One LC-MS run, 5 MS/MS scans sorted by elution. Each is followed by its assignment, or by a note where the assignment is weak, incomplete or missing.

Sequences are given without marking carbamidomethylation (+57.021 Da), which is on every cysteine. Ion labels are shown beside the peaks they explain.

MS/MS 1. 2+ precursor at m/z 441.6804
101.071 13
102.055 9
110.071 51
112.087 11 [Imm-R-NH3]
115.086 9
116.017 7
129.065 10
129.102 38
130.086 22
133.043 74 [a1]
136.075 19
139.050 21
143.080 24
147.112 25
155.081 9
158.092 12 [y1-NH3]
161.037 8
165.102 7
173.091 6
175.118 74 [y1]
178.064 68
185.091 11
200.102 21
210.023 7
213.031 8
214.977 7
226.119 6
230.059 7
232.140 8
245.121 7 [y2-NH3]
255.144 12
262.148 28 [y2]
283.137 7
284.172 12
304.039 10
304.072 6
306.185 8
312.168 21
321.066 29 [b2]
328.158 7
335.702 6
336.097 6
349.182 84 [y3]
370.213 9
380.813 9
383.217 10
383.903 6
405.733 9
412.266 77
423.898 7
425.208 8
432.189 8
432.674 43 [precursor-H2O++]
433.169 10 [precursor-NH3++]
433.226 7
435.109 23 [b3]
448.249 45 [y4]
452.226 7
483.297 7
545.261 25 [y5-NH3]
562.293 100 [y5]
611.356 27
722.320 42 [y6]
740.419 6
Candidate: CCNVSSR (prob. 0.99)
Formula: C31H55N13O13S2 | Monoisotopic mass: 881.3484 Da | Matched intensity: 46% | Bonds covered: 6 of 6

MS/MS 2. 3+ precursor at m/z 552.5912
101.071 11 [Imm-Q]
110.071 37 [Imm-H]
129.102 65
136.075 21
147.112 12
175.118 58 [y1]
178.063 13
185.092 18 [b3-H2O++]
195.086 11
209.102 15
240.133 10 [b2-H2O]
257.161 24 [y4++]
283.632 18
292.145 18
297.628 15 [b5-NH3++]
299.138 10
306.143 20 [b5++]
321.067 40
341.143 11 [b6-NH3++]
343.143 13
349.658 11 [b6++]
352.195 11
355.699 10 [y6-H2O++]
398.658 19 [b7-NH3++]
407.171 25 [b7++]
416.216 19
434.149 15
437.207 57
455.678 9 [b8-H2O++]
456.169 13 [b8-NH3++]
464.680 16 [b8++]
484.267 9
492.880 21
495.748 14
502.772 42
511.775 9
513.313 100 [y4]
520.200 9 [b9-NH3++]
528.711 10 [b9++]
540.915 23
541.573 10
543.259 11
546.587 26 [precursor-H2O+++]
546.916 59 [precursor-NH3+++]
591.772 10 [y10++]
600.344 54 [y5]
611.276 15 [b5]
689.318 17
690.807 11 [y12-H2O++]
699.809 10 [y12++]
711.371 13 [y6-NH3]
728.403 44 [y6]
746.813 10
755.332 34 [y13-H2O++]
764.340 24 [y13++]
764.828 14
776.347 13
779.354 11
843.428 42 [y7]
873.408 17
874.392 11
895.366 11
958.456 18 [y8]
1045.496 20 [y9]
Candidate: KEESHSN(deam)DQSPQIR (prob. 0.99)
Formula: C66H106N22O28 | Monoisotopic mass: 1654.7547 Da | Matched intensity: 58% | Bonds covered: 10 of 13

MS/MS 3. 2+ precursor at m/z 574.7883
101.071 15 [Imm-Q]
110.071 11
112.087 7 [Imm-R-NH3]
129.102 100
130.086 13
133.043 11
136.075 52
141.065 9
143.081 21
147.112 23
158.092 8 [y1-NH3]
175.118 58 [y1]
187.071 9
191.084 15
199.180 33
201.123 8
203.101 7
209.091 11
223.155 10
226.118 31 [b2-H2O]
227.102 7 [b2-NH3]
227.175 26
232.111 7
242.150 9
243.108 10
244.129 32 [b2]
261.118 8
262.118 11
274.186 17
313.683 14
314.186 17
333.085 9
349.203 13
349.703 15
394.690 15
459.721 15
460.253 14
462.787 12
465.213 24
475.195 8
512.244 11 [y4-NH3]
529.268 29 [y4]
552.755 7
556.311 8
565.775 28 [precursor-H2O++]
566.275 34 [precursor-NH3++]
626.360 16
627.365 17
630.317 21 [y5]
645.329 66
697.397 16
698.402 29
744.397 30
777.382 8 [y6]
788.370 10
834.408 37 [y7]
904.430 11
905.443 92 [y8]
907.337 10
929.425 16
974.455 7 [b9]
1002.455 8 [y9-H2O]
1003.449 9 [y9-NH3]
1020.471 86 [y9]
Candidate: KN(deam)AGFTPQER (prob. 0.99)
Formula: C49H77N15O17 | Monoisotopic mass: 1147.5622 Da | Matched intensity: 39% | Bonds covered: 7 of 9

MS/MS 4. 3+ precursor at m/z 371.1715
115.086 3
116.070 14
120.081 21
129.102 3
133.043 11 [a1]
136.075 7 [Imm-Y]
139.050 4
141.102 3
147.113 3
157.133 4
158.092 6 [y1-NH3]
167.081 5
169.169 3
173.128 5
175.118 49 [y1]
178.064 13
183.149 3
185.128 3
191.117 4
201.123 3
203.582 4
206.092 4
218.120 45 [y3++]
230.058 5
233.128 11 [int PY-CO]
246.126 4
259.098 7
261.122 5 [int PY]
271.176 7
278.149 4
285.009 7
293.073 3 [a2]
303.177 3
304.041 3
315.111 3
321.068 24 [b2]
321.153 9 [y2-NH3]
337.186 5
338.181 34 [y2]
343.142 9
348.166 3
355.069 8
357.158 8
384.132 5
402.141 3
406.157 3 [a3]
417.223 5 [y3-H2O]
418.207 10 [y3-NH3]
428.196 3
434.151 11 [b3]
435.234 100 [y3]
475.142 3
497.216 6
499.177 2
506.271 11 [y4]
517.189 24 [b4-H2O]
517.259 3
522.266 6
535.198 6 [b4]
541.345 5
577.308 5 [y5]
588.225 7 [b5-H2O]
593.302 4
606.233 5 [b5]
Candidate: CCITAAPYR (prob. 0.99)
Formula: C46H74N14O14S2 | Monoisotopic mass: 1110.4950 Da | Matched intensity: 65% | Bonds covered: 7 of 8

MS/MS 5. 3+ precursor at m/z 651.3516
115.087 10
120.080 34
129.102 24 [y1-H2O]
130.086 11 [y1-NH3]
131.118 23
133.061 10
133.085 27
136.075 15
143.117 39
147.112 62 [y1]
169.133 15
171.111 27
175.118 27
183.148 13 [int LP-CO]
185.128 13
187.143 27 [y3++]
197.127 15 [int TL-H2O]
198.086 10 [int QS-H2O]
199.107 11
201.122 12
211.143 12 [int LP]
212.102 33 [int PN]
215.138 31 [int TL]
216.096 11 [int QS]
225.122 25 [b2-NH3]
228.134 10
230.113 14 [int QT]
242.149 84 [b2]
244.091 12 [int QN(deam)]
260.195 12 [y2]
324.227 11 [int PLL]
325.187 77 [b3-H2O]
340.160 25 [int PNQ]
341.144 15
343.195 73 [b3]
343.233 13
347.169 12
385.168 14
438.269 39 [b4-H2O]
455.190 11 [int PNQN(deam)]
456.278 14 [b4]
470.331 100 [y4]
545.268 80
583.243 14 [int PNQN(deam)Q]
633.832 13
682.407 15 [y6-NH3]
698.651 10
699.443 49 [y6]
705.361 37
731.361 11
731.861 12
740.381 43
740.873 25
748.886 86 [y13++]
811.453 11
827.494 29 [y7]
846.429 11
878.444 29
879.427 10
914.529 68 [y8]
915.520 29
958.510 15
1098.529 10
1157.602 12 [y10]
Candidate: IQTLPNQN(deam)QSQTQPLLK (prob. 0.55); IQTLPNQNQ(deam)SQTQPLLK (prob. 0.20); IQTLPN(deam)QNQSQTQPLLK (prob. 0.15); IQTLPNQ(deam)NQSQTQPLLK (prob. 0.10)
The peaks do not settle the modification site.

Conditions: Origin (species): Homo sapiens. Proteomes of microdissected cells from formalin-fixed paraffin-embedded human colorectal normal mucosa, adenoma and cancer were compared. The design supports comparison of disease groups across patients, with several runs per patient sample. Sample details: material: colorectal tissue, microdissected cells (FFPE); clinical group: cancer. Enzyme used for proteolysis: trypsin. Fragmentation = HCD.